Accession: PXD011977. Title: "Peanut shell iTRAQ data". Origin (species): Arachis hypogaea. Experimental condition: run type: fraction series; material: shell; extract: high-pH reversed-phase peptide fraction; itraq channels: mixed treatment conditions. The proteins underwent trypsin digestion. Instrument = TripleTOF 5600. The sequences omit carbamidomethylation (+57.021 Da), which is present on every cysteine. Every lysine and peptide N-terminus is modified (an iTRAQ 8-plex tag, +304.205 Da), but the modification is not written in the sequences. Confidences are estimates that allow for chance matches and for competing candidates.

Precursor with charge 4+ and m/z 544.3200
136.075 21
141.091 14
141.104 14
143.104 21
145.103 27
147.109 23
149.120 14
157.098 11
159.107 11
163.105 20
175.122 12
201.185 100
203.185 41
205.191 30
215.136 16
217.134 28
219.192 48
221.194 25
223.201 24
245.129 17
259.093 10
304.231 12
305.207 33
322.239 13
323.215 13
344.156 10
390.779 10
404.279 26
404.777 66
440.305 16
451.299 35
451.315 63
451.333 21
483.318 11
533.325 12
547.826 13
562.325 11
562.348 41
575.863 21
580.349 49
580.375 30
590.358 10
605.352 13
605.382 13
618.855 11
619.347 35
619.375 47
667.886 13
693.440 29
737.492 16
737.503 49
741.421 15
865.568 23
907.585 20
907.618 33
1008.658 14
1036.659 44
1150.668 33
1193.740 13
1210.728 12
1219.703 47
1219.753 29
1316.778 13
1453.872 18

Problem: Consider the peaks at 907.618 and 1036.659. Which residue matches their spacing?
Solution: That is a gap of 129.041, so it matches glutamate (E) (residue mass 129.043).

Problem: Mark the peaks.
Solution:
451.315,y1 +K
580.349,y2 +E
693.440,y3 +L
737.503,b1 +K
404.777,b2^2 +A
907.618,b3 +V
1036.659,b4 +E
1150.668,b5 +N
575.863,b5^2
619.375,b6^2 +S
667.886,b7^2 +P
741.421,b8^2 +F
562.348,y2-H2O
1219.703,b6-H2O
1316.778,b7-H2O
1008.658,a4
305.207,intact tag

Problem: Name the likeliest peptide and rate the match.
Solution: KAVENSPFLEK [almost certain]

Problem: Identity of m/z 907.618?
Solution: That peak, m/z 907.618, is b3: the first 3 residues (KAV), charge 1+.

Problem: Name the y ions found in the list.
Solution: y1, y2 and y3.

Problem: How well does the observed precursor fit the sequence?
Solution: Error in ppm: -16.8 (calculated m/z 544.3291).